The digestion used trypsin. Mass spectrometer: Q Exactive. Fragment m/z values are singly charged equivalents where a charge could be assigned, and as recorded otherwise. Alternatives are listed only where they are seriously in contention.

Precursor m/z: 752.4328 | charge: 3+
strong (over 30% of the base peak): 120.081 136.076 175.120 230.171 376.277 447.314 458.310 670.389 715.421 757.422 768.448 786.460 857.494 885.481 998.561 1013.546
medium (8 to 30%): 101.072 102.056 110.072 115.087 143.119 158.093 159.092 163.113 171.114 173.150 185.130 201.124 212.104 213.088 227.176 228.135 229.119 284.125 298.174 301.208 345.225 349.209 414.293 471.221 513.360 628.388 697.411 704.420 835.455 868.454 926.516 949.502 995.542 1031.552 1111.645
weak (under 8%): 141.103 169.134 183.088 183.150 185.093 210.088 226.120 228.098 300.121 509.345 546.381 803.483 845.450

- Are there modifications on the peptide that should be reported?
  Yes, this peptide carries a TMT 6/10/11-plex tag on the N-terminus.

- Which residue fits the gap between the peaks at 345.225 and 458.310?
  For a gap of 113.085, the match is leucine or isoleucine (L/I), with residue mass 113.084.

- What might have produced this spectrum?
  1. (+229.16)-ALVDSAASSLLLQSPDIAVR	99%

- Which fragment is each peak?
  175.120 y1 +R, 345.225 y3 +AV, 458.310 y4 +I, 670.389 y6 +PD, 757.422 y7 +S, 885.481 y8 +Q, 998.561 y9 +L, 1111.645 y10 +L, 301.208 b1 +(+229.16)-A, 414.293 b2 +L, 513.360 b3 +V, 628.388 b4 +D, 715.421 b5 +S, 786.460 b6 +A, 857.494 b7 +A, 1031.552 b9 +SS, 158.093 y1-17, 868.454 y8-17, 697.411 b5-18, 768.448 b6-18, 926.516 b8-18, 1013.546 b9-18, 143.119 AV-28 internal, 171.114 AV internal, 185.093 SP internal, 185.130 IA internal, 201.124 SL internal, 213.088 PD internal, 227.176 LL internal, 229.119 DI internal, 300.121 SPD internal, 101.072 imm. Q, 230.171 intact tag

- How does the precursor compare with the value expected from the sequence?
  m/z calculated: 752.4318. Resulting error: +1.3 ppm.

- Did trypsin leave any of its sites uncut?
  No missed sites.

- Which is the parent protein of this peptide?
  ABC-type transporter, permease component (urtB, Q0KCQ4), residues 117 to 136.